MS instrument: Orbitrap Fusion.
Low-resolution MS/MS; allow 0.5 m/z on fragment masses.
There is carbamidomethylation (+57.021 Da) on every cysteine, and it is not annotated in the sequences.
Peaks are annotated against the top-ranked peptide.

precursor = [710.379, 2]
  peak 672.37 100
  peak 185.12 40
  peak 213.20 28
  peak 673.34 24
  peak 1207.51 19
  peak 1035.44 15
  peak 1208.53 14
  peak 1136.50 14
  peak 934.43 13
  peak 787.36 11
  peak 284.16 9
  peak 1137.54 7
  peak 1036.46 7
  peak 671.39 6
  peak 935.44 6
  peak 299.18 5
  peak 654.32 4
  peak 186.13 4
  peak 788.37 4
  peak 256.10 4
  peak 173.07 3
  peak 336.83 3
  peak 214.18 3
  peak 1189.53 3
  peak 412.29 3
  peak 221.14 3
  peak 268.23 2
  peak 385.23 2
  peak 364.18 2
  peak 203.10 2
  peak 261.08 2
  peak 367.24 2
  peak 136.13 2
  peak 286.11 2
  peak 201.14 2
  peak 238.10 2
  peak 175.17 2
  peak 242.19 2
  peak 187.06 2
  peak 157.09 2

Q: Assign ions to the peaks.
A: 242.19 = y2 +GR(+10), 299.18 = y3 +G, 412.29 = y4 +L, 672.37 = y6 +PY, 336.83 = y6^2, 787.36 = y7 +D, 934.43 = y8 +F, 1035.44 = y9 +T, 1136.50 = y10 +T, 1207.51 = y11 +A, 213.20 = b2 +VL, 284.16 = b3 +A, 385.23 = b4 +T, 654.32 = y6-H2O, 1189.53 = y11-H2O, 367.24 = b4-H2O, 256.10 = a3, 185.12 = y1 or a2, 136.13 = imm Y, 673.34 = y6 M+1, 788.37 = y7 M+1, 935.44 = y8 M+1, 1036.46 = y9 M+1, 1137.54 = y10 M+1, 1208.53 = y11 M+1

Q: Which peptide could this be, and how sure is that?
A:
- VLATTFDPYLGGR(+10) [0.99]

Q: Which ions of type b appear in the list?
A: b2, b3 and b4.

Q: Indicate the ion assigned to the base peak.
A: Ion y6 is the peak at m/z 672.37: the last 6 residues (PYLGGR), charge 1+.

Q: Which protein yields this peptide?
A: Heat shock 70 kDa protein 4L (HSPA4L, O95757), residues 222 to 234.